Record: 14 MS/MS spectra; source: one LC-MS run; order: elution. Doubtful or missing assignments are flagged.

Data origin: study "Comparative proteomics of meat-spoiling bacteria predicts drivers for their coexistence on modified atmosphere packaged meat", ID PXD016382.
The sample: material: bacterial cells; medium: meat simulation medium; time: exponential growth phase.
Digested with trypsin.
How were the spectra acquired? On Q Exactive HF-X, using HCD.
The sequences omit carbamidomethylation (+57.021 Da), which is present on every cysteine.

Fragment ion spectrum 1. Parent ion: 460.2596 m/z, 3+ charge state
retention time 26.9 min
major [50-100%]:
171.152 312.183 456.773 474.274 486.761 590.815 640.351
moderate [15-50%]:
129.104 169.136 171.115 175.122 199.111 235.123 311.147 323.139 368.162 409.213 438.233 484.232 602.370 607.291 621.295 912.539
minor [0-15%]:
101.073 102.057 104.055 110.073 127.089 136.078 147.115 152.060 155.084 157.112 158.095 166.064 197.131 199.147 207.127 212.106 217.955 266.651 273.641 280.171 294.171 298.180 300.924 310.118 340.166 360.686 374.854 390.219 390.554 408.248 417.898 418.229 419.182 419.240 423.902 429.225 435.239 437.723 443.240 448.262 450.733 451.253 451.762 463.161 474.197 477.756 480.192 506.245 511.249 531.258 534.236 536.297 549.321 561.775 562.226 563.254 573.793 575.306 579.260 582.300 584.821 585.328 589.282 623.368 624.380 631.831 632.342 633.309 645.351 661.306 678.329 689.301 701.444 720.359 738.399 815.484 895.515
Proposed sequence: VVN[Ammonia-loss]GNPNVKPTTR, 0.40; or VVNGN[Ammonia-loss]PNVKPTTR, 0.35
The doubt is over which residue is modified.
Peak annotations (best match):
y11^2+ 590.82
y4 474.27
y12^2+ 640.35
a2 171.15
y8^2+ 456.77
y5 602.37
y1 175.12
y8 912.54
int PT 199.11
int PT-28 171.12
int VN[Ammonia-loss]GN 368.16
int NP 212.11
y6 701.44
b2 199.15
y7 815.48
y12-17^2+ 631.83
y8-17^2+ 448.26
b7-17 661.31
y8-17 895.52
y7^2+ 408.25
y1-18 157.11
y11-17^2+ 582.30
b7 678.33
y1-17 158.10

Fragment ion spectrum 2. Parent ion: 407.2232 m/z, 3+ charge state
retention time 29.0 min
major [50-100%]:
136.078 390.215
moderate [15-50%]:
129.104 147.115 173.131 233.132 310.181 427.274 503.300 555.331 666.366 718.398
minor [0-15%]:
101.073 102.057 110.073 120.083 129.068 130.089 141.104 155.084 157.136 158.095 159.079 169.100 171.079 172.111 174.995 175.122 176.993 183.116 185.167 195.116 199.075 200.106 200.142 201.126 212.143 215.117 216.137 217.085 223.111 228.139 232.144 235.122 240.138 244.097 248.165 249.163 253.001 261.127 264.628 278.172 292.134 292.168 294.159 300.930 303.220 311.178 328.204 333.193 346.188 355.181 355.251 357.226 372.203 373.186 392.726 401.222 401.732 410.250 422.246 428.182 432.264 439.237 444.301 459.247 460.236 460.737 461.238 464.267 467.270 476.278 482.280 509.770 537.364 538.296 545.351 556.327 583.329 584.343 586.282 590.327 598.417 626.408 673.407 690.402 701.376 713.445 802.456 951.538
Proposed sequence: SITDEQIEKR at M+1, 0.90
Backbone bonds with an ion: 8 of 9; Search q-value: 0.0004
Peak annotations:
a2 173.13
y1 175.12
y8^2+ 509.77
b2-18 183.12
Q immonium 101.07
y5-18^2+ 328.20
b2 201.13
y3 432.26
y2 303.22
y4 545.35
y5 673.41
y1-17 158.10
y6 802.46
y6-18^2+ 392.73
E immonium 102.06
y7^2+ 459.25
y6^2+ 401.73

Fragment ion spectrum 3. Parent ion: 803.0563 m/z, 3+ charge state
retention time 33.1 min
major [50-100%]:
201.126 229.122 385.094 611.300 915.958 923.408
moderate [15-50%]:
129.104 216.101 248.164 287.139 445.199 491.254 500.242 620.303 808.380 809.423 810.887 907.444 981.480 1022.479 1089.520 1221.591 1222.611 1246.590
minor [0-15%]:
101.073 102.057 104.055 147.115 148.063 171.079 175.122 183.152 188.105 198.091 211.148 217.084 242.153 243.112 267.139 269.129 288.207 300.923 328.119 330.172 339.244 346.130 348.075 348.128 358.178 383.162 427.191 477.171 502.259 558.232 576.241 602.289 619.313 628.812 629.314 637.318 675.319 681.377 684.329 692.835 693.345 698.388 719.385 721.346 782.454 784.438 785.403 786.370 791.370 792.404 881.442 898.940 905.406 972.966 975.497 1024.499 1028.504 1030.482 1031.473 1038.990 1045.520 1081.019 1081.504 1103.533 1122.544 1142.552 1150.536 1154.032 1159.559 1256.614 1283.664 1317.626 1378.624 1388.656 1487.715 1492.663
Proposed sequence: VETDMPIKNNNQVDSTENETK at M+1, 0.99
Backbone bonds with an ion: 18 of 20; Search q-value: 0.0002; Organism: Carnobacterium divergens
Peak annotations:
b2 229.12
y8 923.41
a2 201.13
y16^2+ 915.96
y9 1022.48
y19^2+ 1089.52
y7 808.38
y16-17^2+ 907.44
b4 445.20
y1-18 129.10
y17^2+ 981.48
y5 620.30
y14^2+ 810.89
y4 491.25
y2 248.16
b5 576.24
b3 330.17
y6 721.35
b12^2+ 692.84
int ETD 346.13
int PIK 339.24
int ETDM 477.17
M immonium 104.06
y18^2+ 1038.99
int TD 217.08
b11^2+ 13C 629.31
int TDM 348.13
y5-18 602.29
y17-17^2+ 972.97
b11^2+ 628.81
y10 1150.54
int PIKNNN 681.38
b4-18 427.19
y1 147.12
b5-18 558.23
int PI-28 183.15
Q immonium 101.07
b14-17^2+ 791.37
y8-18 905.41
y18-17^2+ 1030.48
b12-17^2+ 684.33
int ETD-18 328.12
y13 1492.66
E immonium 102.06
int NQ 243.11
b11 1256.61
y20^2+ 1154.03
y12 1378.62
int PI 211.15
b10 1142.55

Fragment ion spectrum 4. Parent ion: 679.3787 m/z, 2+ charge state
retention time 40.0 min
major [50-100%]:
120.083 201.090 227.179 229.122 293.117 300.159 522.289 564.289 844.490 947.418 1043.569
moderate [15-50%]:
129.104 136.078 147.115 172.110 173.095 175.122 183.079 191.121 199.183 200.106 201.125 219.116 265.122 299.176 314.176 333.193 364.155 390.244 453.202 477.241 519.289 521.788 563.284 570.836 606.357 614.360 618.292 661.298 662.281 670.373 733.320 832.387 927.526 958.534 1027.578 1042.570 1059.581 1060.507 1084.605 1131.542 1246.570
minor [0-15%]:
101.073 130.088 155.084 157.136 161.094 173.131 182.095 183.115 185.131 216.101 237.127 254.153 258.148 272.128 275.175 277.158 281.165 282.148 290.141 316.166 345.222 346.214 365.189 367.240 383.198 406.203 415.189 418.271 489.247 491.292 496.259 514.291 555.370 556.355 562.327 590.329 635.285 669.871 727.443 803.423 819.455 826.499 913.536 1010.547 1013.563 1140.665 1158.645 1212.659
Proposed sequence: QAVTNPN[Deamidated]TIASIK, 0.95
Precursor mass error: +13.2 ppm; Backbone bonds with an ion: 6 of 12; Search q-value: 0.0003; Organism: Carnobacterium divergens
Peak annotations:
y8 844.49
prec-18^2+ 670.37
y1 147.12
b2 200.11
y1-18 129.10
y10 1059.58
b3 299.18
b2-17 183.08
a2 172.11
y9 958.53
y1-17 130.09
b3-17 282.15
b2-18 182.10
y11 1158.65
y12-17 1212.66
y4 418.27
a1 101.07
b4-17 383.20
b3-18 281.17
b5-18 496.26

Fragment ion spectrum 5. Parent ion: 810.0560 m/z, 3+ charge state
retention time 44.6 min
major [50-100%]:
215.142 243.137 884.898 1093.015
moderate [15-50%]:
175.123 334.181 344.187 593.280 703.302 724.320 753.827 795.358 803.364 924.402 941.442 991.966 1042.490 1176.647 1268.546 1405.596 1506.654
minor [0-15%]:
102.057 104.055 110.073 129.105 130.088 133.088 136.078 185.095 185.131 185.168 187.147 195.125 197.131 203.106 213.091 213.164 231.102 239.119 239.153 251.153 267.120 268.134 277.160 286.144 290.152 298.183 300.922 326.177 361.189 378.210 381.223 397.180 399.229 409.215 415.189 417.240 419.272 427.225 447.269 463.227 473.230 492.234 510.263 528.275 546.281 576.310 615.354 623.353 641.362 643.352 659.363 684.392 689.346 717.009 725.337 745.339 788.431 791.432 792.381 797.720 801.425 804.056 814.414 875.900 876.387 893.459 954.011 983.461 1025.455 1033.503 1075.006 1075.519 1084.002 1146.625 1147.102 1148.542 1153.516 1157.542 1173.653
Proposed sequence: LETTTIYVTHDQTEAMTMADR at M+1, 0.99
Backbone bonds with an ion: 20 of 20; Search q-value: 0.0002
Peak annotations:
a2 215.14
b2 243.14
y15^2+ 884.90
y19^2+ 1093.02
y16^2+ 941.44
y17^2+ 991.97
y13^2+ 753.83
y18^2+ 1042.49
y1 175.12
y5 593.28
y7 795.36
y12^2+ 703.30
y11 1268.55
y6 724.32
b3 344.19
y13 1506.65
y14^2+ 803.36
y8 924.40
y12 1405.60
y9 1025.46
b5-18 528.28
y4 492.23
int TT-18 185.10
y10 1153.52
b4-18 427.23
b3-18 326.18
int TT 203.11
Y immonium 136.08
y3 361.19
H immonium 110.07
E immonium 102.06
y15-17^2+ 876.39
y17-17^2+ 983.46
y19-18^2+ 1084.00
y20^2+ 1157.54
int TIY 378.21
int TH 239.12
M immonium 104.06
y20-18^2+ 1148.54
y15-18^2+ 875.90
int TTTI 417.24
int ET-18 213.09
int IY 277.16
b5 546.28
b6-18 641.36
y2 290.15
int ET 231.10
b6 659.36

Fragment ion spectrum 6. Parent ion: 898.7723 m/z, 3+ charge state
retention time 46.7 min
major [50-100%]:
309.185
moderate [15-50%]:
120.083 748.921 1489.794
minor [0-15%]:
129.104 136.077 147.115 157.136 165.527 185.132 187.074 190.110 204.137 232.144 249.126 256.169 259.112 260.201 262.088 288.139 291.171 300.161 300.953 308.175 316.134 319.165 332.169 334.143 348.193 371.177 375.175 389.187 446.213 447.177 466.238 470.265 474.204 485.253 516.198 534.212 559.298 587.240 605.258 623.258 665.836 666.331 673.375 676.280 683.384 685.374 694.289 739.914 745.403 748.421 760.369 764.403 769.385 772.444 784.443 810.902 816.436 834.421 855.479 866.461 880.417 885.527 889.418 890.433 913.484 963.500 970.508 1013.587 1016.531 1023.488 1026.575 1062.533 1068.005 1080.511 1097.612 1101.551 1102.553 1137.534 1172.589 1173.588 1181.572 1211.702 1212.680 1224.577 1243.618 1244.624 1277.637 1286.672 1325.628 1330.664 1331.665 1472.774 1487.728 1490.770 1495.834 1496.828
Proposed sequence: AIM[Oxidation]NLGIHPNYQTSGGGSDANIFN[Deamidated]GK at M+1, 0.40
Peak annotations:
F immonium 120.08
a2 157.14
y3 319.17
y4 466.24
b2 185.13
y2 204.14
y13 1224.58
y12 1137.53
y1 147.12
b3 332.17
y21^2+ 1068.01
Y immonium 136.08
b5 559.30
y1-18 129.10
y11 1080.51
b4 446.21
b8 866.46
y7 764.40
y10 1023.49
y23^2+ 1181.57

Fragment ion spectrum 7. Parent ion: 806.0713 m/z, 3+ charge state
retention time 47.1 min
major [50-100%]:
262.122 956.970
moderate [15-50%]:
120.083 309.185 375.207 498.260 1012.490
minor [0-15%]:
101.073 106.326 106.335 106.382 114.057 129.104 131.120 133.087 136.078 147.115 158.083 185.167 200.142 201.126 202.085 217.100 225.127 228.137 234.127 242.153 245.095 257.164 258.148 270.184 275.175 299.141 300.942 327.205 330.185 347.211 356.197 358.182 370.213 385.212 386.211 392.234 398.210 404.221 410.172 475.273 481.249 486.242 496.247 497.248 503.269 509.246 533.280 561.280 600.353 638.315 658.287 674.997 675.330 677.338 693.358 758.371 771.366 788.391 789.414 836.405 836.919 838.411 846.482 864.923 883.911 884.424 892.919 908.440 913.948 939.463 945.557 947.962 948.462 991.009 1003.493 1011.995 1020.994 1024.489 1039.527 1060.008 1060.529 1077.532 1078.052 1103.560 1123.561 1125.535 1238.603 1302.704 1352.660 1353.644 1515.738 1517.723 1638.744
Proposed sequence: FNIQPSGGVYNITGEYRDEQK at M+1, 0.99
Backbone bonds with an ion: 15 of 20; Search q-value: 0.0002; Organism: Carnobacterium divergens
Peak annotations:
y17^2+ 956.97
b2 262.12
F immonium 120.08
b3 375.21
y18-17^2+ 1012.49
int IQ 242.15
y9 1125.54
y17-17^2+ 948.46
y18-18^2+ 1012.00
b2-17 245.10
y16^2+ 908.44
int PSGGV 398.21
b4 503.27
y15^2+ 864.92
int NI 228.14
y8 1024.49
a2 234.13
y12^2+ 758.37
y17-18^2+ 947.96
int NI-28 200.14
int NIQ 356.20
y18^2+ 1020.99
y11 1352.66
y2 275.18
y1 147.12
y12 1515.74
y1-18 129.10
a3 347.21
Y immonium 136.08
y6 838.41
b4-17 486.24
y19^2+ 1077.53
y14^2+ 836.41
int PSGG 299.14
y10 1238.60
Q immonium 101.07
y3 404.22
b3-17 358.18
y2-17 258.15
a4 475.27
y3-18 386.21
y2-18 257.16
int SGG 202.09

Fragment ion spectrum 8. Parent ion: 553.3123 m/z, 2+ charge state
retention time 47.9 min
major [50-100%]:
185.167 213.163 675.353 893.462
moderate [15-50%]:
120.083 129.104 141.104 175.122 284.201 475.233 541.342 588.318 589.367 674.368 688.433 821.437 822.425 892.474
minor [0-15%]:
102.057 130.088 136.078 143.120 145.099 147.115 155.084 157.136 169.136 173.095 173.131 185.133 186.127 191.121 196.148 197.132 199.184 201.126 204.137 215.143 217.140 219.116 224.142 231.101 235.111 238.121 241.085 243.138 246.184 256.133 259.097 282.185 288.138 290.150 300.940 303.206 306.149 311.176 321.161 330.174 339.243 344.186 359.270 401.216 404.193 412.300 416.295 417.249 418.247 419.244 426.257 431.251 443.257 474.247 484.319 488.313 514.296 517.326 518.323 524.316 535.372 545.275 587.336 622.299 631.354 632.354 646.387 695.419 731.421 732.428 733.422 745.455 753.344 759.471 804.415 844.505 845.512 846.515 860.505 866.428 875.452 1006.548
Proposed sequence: VLAFSIANN[Deamidated]R, 0.98
Precursor mass error: +15.6 ppm; Backbone bonds with an ion: 9 of 9; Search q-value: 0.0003; Organism: Carnobacterium divergens
Peak annotations:
a2 185.17
b2 213.16
y8 893.46
y6 675.35
y7 822.43
b3 284.20
y4 475.23
y1 175.12
F immonium 120.08
y5 588.32
int AF-28 191.12
y9 1006.55
int AF 219.12
y3 404.19
int LA 185.13
int SI 201.13
y2 290.15
int AFS-18 288.14
int LA-28 157.14
int AFS 306.15
y8-18 875.45
int SI-28 173.13
int FS 235.11
y7-18 804.42

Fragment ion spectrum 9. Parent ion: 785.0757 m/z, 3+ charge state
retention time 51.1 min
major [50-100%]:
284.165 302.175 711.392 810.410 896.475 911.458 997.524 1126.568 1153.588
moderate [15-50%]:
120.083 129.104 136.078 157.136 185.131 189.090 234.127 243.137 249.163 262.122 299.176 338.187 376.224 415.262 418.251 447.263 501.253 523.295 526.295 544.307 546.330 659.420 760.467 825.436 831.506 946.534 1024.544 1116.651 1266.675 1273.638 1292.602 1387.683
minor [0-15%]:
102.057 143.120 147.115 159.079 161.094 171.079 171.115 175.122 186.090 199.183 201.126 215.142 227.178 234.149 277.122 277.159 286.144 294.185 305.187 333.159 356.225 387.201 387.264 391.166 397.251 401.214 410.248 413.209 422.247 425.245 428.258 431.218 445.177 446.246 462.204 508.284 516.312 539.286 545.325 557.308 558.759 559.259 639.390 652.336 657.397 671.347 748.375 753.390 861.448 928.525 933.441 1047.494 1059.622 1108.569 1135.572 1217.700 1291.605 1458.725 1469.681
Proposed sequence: EGKIENFDNSTGLDATLVAAASK at M+2, 0.99
Backbone bonds with an ion: 18 of 22; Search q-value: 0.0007; Organism: Carnobacterium divergens
Peak annotations:
y10 946.53
y8 760.47
y5 447.26
y6 546.33
y1-18 129.10
y9 831.51
F immonium 120.08
y7 659.42
y12 1116.65
b13-18 1387.68
y4 376.22
b12 1292.60
y1 147.12
y3 305.19
y2 234.15
b8 933.44
b5-18 539.29
b4-18 410.25
b4 428.26
b5 557.31
b6 671.35
b10-17^2+ 559.26
y11 1059.62
y13 1217.70
y10-18 928.53
b10-18^2+ 558.76
a2 159.08
b9 1047.49
a1 102.06

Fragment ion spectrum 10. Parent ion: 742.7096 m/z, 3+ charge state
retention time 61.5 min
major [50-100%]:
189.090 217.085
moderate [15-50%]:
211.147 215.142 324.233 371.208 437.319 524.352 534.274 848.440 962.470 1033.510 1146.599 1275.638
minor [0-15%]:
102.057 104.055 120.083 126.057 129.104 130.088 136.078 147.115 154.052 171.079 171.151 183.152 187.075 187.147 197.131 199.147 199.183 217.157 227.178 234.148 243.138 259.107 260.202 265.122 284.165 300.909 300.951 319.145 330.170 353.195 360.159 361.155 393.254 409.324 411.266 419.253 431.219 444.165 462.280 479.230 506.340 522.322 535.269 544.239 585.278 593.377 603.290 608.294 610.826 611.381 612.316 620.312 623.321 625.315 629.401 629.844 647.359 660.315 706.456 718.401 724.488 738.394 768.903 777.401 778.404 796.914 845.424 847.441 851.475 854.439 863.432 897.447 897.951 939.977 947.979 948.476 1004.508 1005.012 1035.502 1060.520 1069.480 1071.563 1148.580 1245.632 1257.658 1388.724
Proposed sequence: SEITSNGFLELADEALYHSK at M+2, 0.80; or SEITSN[Deamidated]GFLELADEALYHSK at M+1, 0.15
A deamidated peptide is hard to tell from a heavier isotope of the unmodified one.
Organism: Carnobacterium divergens
Peak annotations (best match):
b2 217.09
a2 189.09
y9 1033.51
y3 371.21
y10 1146.60
int IT 215.14
y8 962.47
y4 534.27
y11 1275.64
y7 13C 848.44
y17^2+ 13C 948.48
F immonium 120.08
b3 330.17
Y immonium 136.08
y12 1388.72
y7 847.44
y2 234.15
y6 718.40
int IT-28 187.15
b4 431.22
y16^2+ 13C 897.95
y17^2+ 947.98
y5 647.36
y1 147.12
y1-18 129.10
y16^2+ 897.45
int EI 243.14
int IT-18 197.13
E immonium 102.06
int NGF 319.15
y15-17^2+ 845.42
y1-17 130.09
y14^2+ 796.91
y3-18 353.20
int SNG 259.11
int AD 187.08
y19-17^2+ 1060.52

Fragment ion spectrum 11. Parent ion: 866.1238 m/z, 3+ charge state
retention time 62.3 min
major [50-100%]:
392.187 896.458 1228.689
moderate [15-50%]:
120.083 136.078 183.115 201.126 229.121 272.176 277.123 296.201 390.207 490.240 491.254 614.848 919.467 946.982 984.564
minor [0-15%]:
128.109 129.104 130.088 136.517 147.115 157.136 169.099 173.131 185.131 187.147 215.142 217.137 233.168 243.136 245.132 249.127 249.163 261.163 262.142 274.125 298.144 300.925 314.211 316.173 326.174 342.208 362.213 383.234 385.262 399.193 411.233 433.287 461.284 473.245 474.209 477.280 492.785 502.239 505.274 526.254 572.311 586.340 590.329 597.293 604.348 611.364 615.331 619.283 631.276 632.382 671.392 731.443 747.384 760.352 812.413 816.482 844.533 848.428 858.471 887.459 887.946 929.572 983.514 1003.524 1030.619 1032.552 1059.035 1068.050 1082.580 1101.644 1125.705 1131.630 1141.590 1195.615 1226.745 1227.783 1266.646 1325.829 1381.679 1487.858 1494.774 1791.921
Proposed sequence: VTLFELTPAEIDAYIATKEPMDK at M+1, 0.99
Backbone bonds with an ion: 19 of 22; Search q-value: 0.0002
Peak annotations:
y16^2+ 896.46
b3-18 296.20
y17^2+ 946.98
y4 490.24
b2 201.13
int LFE 390.21
b2-18 183.12
F immonium 120.08
Y immonium 136.08
int TLFE 491.25
y8 919.47
y18^2+ 1003.52
int PAE 298.14
y7 848.43
a2 173.13
y9 1032.55
y19^2+ 1068.05
y12 1381.68
int PAEID 526.25
y10 1195.62
y16 1791.92
b3 314.21
y20^2+ 1141.59
y1 147.12
y5 619.28
a4 433.29
y11 1266.65
int TLF 362.21
int PAEIDA 597.29
y6 747.38
y13 1494.77
y2 262.14
int TPAE 399.19
b5 590.33
b4 461.28
y16-18^2+ 887.46
int LTPA 383.23
y19-18^2+ 1059.04
b5-18 572.31
y16-17^2+ 887.95
y14^2+ 812.41
y1-17 130.09
y1-18 129.10

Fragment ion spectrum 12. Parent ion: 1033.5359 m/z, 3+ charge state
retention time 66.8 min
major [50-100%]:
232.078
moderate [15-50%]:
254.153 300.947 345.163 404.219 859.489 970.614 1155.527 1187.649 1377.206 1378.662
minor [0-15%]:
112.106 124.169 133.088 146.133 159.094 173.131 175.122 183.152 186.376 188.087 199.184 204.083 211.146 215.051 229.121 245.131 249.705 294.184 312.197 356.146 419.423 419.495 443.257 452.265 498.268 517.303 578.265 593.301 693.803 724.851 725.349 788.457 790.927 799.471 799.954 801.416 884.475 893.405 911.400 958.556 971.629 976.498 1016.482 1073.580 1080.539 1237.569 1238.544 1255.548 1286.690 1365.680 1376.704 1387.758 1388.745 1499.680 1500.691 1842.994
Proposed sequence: ACIPEESIHSMPFPITVNDVASAIIAADK at M+2, 0.90
Backbone bonds with an ion: 13 of 28; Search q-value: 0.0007; Organism: Carnobacterium divergens
Peak annotations:
b2 232.08
y26^2+ 13C 1377.21
y12 1187.65
b3 345.16
y9 859.49
y4 404.22
b11 1255.55
b13 13C 1500.69
y13 1286.69
b13 1499.68
y26^2+ 1376.70
y8 788.46
int PIT-18 294.18
y10 958.56
int PIT 312.20
y14 1387.76
y5 517.30
y16-17^2+ 790.93
b11-18 1237.57
a2 204.08
y11 1073.58
int PEE 356.15

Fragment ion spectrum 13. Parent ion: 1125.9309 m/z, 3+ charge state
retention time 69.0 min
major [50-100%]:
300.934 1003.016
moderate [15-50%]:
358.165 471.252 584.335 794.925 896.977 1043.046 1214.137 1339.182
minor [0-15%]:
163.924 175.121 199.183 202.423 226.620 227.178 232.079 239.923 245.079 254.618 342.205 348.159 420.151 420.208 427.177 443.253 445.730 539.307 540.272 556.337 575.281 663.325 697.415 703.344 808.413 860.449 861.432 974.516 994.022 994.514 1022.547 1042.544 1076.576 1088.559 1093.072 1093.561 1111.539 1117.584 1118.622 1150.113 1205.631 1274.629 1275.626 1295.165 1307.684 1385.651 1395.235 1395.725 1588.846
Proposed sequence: LIDELLSYQ[Deamidated]ITPVVTLYHWDIPQALM[Oxidation]ER at M+2, 0.55; or LIDELLSYQITPVVTLYHWDIPQ[Deamidated]ALM[Oxidation]ER at M+2, 0.35
Organism: Carnobacterium divergens
Peak annotations (best match):
b4 471.25
y22^2+ 1339.18
int IDE 358.17
b5 584.34
y20^2+ 1214.14
y17^2+ 13C 1043.05
y23^2+ 1395.73
a2 199.18
b2 227.18
y7 860.45
y20-17^2+ 1205.63
b9 1076.58
a5 556.34
b6 697.42
y16^2+ 994.02
y10 13C 1275.63
y17^2+ 1042.54
y18^2+ 1093.07
y9 1088.56
b3 342.21
y1 175.12
a4 443.25
y10 1274.63

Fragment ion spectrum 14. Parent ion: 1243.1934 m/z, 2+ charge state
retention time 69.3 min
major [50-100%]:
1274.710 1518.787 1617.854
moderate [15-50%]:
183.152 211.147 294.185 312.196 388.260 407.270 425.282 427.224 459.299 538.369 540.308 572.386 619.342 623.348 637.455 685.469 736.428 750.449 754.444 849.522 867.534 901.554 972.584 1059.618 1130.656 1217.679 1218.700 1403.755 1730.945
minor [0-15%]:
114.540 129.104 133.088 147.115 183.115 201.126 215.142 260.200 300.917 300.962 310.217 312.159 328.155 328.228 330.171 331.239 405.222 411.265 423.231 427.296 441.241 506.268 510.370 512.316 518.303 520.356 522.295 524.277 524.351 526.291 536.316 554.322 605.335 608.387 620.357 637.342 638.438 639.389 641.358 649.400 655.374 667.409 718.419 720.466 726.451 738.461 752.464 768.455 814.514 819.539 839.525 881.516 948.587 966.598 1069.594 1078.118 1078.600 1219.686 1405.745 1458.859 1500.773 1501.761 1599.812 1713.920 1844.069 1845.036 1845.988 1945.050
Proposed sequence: VTEPITLLVDEGSASASEILAGALK at M+1, 0.99
Backbone bonds with an ion: 23 of 24; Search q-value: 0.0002
Peak annotations:
y16 1518.79
y17 1617.85
y14 1274.71
y18 1730.95
int PITLL 538.37
y11 1059.62
y4 388.26
y5 459.30
y6 572.39
int PITL 425.28
b7-18 736.43
int PIT 312.20
b7 754.44
int PIT-18 294.19
b8-18 849.52
y15 1403.76
y12 1130.66
b8 867.53
y13 1217.68
int PI-28 183.15
y9 901.55
b5 540.31
b6-18 623.35
y10 972.58
b4 427.22
int PI 211.15
y7 685.47
b3-18 312.16
b6 641.36
b2-18 183.12
y2 260.20
b9-18 948.59
b9 966.60
a5 512.32
int ITL 328.23
y22^2+ 1078.12
y22-17^2+ 1069.59
int TLLV 427.30
y8 814.51
int TEPI 441.24
y1 147.12
int TEP 328.16
b5-18 522.30
y3 331.24
int IT 215.14
b2 201.13
b3 330.17
y1-18 129.10
y16-17 1501.76
int ITL-18 310.22
y16-18 1500.77
a7 726.45
y18-17 1713.92